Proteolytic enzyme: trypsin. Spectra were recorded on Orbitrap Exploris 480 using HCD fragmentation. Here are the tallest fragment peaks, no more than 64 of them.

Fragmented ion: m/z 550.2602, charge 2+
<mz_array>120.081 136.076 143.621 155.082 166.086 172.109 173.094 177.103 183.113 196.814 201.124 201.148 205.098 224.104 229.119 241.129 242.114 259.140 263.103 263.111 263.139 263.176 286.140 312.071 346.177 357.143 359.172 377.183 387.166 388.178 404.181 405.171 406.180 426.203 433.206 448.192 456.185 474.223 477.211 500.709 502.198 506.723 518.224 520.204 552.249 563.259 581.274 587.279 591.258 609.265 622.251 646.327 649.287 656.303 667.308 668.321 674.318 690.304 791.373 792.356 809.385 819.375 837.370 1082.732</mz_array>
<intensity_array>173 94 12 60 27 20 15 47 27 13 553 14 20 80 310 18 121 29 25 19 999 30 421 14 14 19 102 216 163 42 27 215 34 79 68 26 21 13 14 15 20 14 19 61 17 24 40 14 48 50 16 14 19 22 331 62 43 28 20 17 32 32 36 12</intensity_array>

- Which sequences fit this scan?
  {"DLGFPGSYPF": "99%"}

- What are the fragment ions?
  [(166.086, "y1"), (263.139, "y2"), (426.203, "y3"), (667.308, "y6"), (229.119, "b2"), (286.140, "b3"), (433.206, "b4"), (587.279, "b6"), (674.318, "b7"), (837.370, "b8"), (552.249, "y5-18"), (656.303, "b7-18"), (819.375, "b8-18"), (201.124, "a2"), (809.385, "a8"), (155.082, "int. PG"), (177.103, "int. GF-28"), (205.098, "int. GF"), (224.104, "int. PGS-18"), (242.114, "int. PGS"), (359.172, "int. GFPG"), (120.081, "Imm-F"), (136.076, "Imm-Y")]